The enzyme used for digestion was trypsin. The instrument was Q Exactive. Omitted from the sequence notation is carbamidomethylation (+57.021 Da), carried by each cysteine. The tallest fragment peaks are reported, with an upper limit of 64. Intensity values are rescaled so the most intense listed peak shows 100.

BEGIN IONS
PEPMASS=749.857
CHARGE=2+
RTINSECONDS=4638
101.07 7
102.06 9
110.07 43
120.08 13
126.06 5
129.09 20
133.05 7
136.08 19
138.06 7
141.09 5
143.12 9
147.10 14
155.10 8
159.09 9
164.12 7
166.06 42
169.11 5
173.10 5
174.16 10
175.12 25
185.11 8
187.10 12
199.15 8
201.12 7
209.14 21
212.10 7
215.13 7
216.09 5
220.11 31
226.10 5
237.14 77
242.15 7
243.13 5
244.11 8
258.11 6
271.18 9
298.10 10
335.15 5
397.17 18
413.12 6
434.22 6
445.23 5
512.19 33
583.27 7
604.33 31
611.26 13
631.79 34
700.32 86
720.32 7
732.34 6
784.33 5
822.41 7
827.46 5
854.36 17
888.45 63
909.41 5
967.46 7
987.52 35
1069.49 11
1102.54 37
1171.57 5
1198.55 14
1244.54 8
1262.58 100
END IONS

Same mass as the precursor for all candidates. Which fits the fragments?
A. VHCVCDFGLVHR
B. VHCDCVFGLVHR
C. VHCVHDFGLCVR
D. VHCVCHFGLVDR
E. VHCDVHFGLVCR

Choice E, VHCDVHFGLVCR. Matches among the b and y ions: 7 for A, 9 for B, 9 for C, 7 for D and 14 for E.

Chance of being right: 99%
Matched peaks: immonium H 110.07, immonium F 120.08, y1 175.12, a2 209.14, b2 237.14, y2 335.15, b3 397.17, int HCD 413.12, y3 434.22, b4 512.19, a5 583.27, y5 604.33, b5 611.26, y10^2+ 631.79, y11^2+ 700.32, y7 888.45, y8 987.52, y9 1102.54, y10 1262.58